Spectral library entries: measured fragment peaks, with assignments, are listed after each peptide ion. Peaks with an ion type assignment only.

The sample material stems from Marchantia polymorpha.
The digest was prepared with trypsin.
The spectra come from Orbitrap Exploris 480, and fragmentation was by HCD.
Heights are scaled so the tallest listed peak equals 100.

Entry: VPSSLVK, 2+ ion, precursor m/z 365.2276
129.102 32 y1-H2O
130.086 22 y1-NH3
147.113 41 y1
157.097 9 int. PS-CO
169.134 7 a2
185.092 8 int. PS
197.128 9 b2
201.122 4 int. SL
246.181 18 y2
254.113 17 int. PSS-H2O
270.145 10 int. SSL-H2O
272.124 16 int. PSS
288.155 12 int. SSL
315.694 100 y6²⁺
359.265 5 y3
385.207 36 int. PSSL
387.223 5 int. SSLV
446.296 13 y4
456.281 13 a5
484.275 22 b5
515.318 4 y5-H2O
533.329 65 y5
612.372 4 y6-H2O
630.380 79 y6
Estimated confidence: very high, 99%

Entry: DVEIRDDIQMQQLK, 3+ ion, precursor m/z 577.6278
129.102 11 y1-H2O
130.086 7 y1-NH3
147.113 15 y1
187.108 100 a2
215.102 16 b2
257.124 4 int. QQ
260.105 5 int. QM
260.197 7 y2
344.144 3 b3
370.243 4 y3-H2O
371.228 6 y3-NH3
388.165 8 int. QMQ
388.255 5 y3
498.302 3 y4-H2O
499.287 6 y4-NH3
500.245 5 int. IRDD
516.312 4 y4
647.353 14 y5
685.857 4 y11-NH3²⁺
694.371 9 y11²⁺
728.356 2 b6
749.884 5 y12-H2O²⁺
750.380 9 y12-NH3²⁺
758.381 3 y6-NH3
758.892 26 y12²⁺
759.392 26 y12²⁺ isotope
775.414 7 y6
825.371 3 b7-H2O
843.383 29 b7
888.493 3 y7
956.470 6 b8
1084.522 4 b9
Estimated confidence: very high, 99%

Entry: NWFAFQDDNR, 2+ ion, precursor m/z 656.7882
120.081 62 immonium F
158.092 3 y1-NH3
159.092 39 immonium W
175.119 19 y1
191.118 5 int. FA-CO
219.113 5 int. FA
272.135 4 y2-NH3
273.134 93 a2
276.135 3 int. FQ
283.119 7 b2-H2O
284.103 16 b2-NH3
289.162 46 y2
301.129 32 b2
404.188 15 y3
431.172 5 b3-NH3
448.198 23 b3
519.213 11 y4
630.249 5 y5-NH3
647.273 17 y5
794.342 45 y6
848.352 5 y7-NH3
865.379 80 y7
995.423 4 y8-NH3
1012.448 100 y8
Estimated confidence: very high, 99%

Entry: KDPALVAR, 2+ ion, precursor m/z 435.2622
141.102 5 int. PA-CO
169.097 10 int. PA
175.119 7 y1
226.119 12 b2-H2O
244.128 13 b2
282.180 6 int. PAL
313.702 16 y6²⁺
345.225 7 y3
458.309 12 y4
529.345 17 y5
609.369 5 y6-NH3
626.398 100 y6
741.425 18 y7
Estimated confidence: very high, 99%

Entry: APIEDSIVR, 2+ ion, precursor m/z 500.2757
141.102 38 a2
158.092 1 y1-NH3
169.097 35 b2
175.119 13 y1
183.149 47 int. PI-CO
211.144 15 int. PI
215.139 3 int. IE-CO
243.134 2 int. IE
257.160 4 y2-NH3
264.170 1 b3-H2O
274.187 3 y2
282.181 3 b3
316.149 1 int. DSI
332.109 1 int. EDS
340.187 4 int. PIE
387.271 2 y3
411.223 2 b4
445.191 2 int. IEDS
455.213 2 int. PIED
455.753 2 y8-H2O²⁺
464.758 34 y8²⁺
474.303 28 y4
542.245 1 int. PIEDS
589.330 32 y5
700.362 8 y6-H2O
718.372 100 y6
813.444 2 y7-H2O
814.433 2 y7-NH3
831.456 77 y7
928.508 11 y8
Estimated confidence: very high, 99%

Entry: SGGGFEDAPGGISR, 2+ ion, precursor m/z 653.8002
120.081 33 immonium F
145.061 9 b2
155.081 4 int. PG
175.119 10 y1
177.102 8 int. GF-CO
184.071 3 b3-H2O
202.082 8 b3
205.097 4 int. GF
231.107 3 a4
241.093 5 b4-H2O
249.123 3 int. FE-CO
259.103 18 b4
262.150 6 y2
277.117 6 int. FE
378.176 18 a5
388.162 5 b5-H2O
392.143 4 int. FED
406.171 7 b5
432.255 3 y4
489.277 7 y5
517.204 5 b6-H2O
535.213 3 b6
569.302 6 y6-NH3
586.329 100 y6
632.228 3 b7-H2O
657.366 64 y7
772.393 52 y8
883.425 12 y9-H2O
901.435 55 y9
1048.505 12 y10
1105.524 6 y11
1162.543 4 y12
Estimated confidence: very high, 99%